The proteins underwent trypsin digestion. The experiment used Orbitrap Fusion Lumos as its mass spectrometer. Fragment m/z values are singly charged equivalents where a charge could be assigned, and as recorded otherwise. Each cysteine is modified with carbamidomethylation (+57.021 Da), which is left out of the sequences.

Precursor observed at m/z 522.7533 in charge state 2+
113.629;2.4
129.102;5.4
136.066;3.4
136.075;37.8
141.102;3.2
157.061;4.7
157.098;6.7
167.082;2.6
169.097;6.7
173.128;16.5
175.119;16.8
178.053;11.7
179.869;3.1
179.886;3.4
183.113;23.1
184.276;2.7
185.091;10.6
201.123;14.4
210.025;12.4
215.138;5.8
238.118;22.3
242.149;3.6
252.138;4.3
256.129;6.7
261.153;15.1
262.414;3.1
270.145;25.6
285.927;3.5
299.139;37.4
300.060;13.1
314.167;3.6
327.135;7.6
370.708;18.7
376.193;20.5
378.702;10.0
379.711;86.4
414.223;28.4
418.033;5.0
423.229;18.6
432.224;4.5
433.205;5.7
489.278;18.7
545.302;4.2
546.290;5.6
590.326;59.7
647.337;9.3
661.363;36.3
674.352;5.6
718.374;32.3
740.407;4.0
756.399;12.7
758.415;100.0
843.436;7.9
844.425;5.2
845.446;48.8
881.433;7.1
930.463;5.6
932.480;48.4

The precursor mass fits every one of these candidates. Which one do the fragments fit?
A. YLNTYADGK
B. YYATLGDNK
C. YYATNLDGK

B fits best. Count of matched b and y ions: 1 for A, 7 for B and 5 for C.

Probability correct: 99%
Peak assignments: 261.153 = y(2), 433.205 = y(4), 546.290 = y(5), 647.337 = y(6), 718.374 = y(7), 881.433 = y(8), 327.135 = b(2), 129.102 = y(1)-18, 299.139 = a(2), 136.075 = imm Y